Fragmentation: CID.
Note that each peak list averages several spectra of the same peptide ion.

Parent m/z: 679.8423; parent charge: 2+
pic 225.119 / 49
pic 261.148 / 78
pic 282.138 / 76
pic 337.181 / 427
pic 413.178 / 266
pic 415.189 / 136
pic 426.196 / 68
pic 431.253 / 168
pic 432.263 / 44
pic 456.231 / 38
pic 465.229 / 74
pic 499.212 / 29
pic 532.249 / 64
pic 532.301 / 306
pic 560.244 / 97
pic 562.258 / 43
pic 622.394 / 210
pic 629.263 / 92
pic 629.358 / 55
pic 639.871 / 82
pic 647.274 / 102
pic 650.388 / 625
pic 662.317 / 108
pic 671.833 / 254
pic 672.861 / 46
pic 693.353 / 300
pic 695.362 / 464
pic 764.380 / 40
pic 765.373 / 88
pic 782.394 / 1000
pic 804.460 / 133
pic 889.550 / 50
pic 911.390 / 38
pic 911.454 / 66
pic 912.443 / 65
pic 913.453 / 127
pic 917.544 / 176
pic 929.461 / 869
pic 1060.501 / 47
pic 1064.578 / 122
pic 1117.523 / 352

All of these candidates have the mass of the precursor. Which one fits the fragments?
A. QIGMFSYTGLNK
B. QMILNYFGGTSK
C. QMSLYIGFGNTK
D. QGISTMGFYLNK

The answer is A.

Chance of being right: 0.99
Peak annotations:
b2-NH3: 225.119
y2: 261.148
b3-NH3: 282.138
b4-NH3: 413.178
y4: 431.253
y4 isotope: 432.263
y8-H2O++: 456.231
y8++: 465.229
internal-FSYT: 499.212
y5: 532.301
b5-NH3: 560.244
b6-NH3: 647.274
y6: 695.362
y7-H2O: 764.380
y7-NH3: 765.373
y7: 782.394
b8-NH3: 911.390
y8-H2O: 911.454
y8-NH3: 912.443
y8: 929.461
y9: 1060.501
y10: 1117.523